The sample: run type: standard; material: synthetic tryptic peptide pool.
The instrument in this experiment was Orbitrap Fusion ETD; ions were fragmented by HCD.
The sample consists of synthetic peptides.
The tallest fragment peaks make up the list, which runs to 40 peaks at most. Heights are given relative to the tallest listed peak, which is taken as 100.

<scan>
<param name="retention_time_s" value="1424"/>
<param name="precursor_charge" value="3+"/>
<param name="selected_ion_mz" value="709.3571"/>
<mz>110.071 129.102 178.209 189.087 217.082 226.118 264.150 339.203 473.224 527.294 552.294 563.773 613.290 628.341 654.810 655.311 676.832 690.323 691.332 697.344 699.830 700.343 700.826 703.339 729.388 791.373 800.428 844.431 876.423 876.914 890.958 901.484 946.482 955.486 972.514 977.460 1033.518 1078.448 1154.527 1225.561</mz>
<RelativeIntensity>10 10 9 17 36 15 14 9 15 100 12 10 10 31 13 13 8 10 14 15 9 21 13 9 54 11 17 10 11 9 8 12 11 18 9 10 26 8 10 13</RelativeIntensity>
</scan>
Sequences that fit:
1. EESTTVHSSPVATATTPSPAR - 0.90
Chemical formula: C88H144N26O35
Calculated mass: 2125.0287 Da
Explained intensity: 63%
Bonds covered: 7 of 20
Annotated peaks: 527.29 [y5+]; 264.15 [y5++]; 628.34 [y6+]; 729.39 [y7+]; 800.43 [y8+]; 901.48 [y9+]; 972.51 [y10+]; 890.96 [y18++]; 1154.53 [b11+]; 1225.56 [b12+]; 613.29 [b12++]; 955.49 [y10-NH3+]; 654.81 [b13-H2O++]; 690.32 [b14-H2O++]; 791.37 [b16-H2O++]; 703.34 [parent-H2O+++]; 189.09 [internal-ST]; 217.08 [internal-ES]; 110.07 [imm(H)]; 655.31 [b13-H2O++ 13C]